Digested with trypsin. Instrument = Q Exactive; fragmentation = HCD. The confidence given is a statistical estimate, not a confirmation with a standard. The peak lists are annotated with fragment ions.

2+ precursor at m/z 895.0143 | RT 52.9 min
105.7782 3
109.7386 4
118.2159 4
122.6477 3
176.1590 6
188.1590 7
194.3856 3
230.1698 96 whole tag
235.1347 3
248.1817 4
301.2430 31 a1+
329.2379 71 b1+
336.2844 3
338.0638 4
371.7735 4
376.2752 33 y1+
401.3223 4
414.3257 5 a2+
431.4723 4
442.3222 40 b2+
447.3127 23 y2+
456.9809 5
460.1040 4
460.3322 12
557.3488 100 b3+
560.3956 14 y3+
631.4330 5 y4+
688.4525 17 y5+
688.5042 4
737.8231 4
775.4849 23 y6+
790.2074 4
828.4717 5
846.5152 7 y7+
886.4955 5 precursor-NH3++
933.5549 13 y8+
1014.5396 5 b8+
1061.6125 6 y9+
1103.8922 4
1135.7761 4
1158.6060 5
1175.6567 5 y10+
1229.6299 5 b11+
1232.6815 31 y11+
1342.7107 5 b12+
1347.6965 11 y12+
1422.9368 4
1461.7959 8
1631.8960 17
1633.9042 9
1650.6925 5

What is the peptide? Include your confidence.
(tmt)-VLN(deam)GNQSASGALAK(tmt)
Est. probability: 99%

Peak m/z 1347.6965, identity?
Assignment for m/z 1347.6965: y12+, i.e. the last 12 residues (NGNQSASGALAK), charge 1+.

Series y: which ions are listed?
y1, y2, y3, y4, y5, y6, y7, y8, y9, y10, y11 and y12.

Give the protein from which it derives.
Inositol polyphosphate 1-phosphatase (INPP1, G1SCE2), residues 110 to 123.

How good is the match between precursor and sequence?
By calculation the m/z is 895.0146, which means an error of -0.4 ppm.